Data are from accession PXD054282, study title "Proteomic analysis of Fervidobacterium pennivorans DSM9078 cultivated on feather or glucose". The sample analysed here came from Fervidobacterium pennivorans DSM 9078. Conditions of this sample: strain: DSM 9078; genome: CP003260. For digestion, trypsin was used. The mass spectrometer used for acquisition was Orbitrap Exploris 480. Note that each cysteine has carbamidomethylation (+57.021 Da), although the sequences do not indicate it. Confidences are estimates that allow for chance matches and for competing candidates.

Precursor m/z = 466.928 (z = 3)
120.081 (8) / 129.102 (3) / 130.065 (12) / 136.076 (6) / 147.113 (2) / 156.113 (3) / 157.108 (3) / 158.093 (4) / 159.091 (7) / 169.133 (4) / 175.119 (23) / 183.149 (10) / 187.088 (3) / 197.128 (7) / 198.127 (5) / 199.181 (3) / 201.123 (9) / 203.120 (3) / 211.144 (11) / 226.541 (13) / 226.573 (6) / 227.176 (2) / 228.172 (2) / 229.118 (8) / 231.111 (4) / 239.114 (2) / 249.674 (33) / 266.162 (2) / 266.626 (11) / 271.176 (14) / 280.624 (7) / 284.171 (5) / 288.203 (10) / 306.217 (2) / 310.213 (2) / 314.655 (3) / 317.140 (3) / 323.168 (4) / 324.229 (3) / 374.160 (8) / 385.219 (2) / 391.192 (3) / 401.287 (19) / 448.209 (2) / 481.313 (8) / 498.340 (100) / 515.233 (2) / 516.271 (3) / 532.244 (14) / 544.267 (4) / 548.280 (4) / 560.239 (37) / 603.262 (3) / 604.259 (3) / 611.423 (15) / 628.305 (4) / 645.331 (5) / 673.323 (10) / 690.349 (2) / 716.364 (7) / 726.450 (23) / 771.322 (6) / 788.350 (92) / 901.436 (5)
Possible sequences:
1) RCGWLDLPLLR - 99%
Molecular formula: C63H103N19O15S
Calculated mass: 1397.7602 Da
Backbone bonds with an ion: 9 of 10
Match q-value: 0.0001
Protein match: Adenylosuccinate synthetase (purA, H9UDX1)
Location: 294-304
Fragment assignments: 175.119 [y1] | 288.203 [y2] | 401.287 [y3] | 498.340 [y4] | 249.674 [y4^2] | 611.423 [y5] | 306.217 [y5^2] | 726.450 [y6] | 317.140 [b2] | 374.160 [b3] | 560.239 [b4] | 280.624 [b4^2] | 673.323 [b5] | 788.350 [b6] | 901.436 [b7] | 157.108 [y1-H2O] | 158.093 [y1-NH3] | 271.176 [y2-NH3] | 481.313 [y4-NH3] | 771.322 [b6-NH3] | 532.244 [a4] | 645.331 [a5] | 183.149 [internal LP-CO] | 199.181 [internal LL-CO] | 201.123 [internal LD-CO] | 211.144 [internal LP] | 227.176 [internal LL] | 229.118 [internal LD] | 324.229 [internal LPL] | 159.091 [W immonium]